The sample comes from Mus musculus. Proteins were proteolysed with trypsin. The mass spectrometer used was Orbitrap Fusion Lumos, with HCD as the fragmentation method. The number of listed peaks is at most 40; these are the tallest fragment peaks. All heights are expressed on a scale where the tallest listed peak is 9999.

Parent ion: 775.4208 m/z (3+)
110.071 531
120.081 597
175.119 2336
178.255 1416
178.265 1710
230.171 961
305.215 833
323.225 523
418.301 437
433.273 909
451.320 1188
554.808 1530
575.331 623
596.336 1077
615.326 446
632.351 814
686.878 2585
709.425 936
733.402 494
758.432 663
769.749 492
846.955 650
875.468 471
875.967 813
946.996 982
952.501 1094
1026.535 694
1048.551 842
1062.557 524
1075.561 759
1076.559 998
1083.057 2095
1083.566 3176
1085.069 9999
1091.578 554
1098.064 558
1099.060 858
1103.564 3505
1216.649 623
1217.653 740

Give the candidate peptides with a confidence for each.
(tmtpro)-QYIQDRIPSWTGPGFVR - 0.99

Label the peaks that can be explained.
120.08: immonium F
175.12: y1
305.22: tag ion
433.27: b1
554.81: b6 2+
575.33: y5
596.34: b2
615.33: y6-NH3
632.35: y6
686.88: y12 2+
709.43: b3
733.40: y7
769.75: p-NH3 3+
846.96: b11 2+
875.47: b12 2+
875.97: b12 2+ M+1
952.50: b5
1091.58: b6-NH3
1103.56: y10
1216.65: y11
1217.65: y11 M+1

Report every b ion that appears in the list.
b1, b2, b3, b5, b6, b11 and b12.

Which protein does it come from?
Laminin subunit beta-1 (Lamb1, P02469), residues 574 to 590.

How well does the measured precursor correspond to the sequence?
Error in ppm: +0.3 (calculated m/z 775.4205).

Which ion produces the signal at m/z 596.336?
m/z 596.336 is due to b2, that is, the first 2 residues (QY), charge 1+.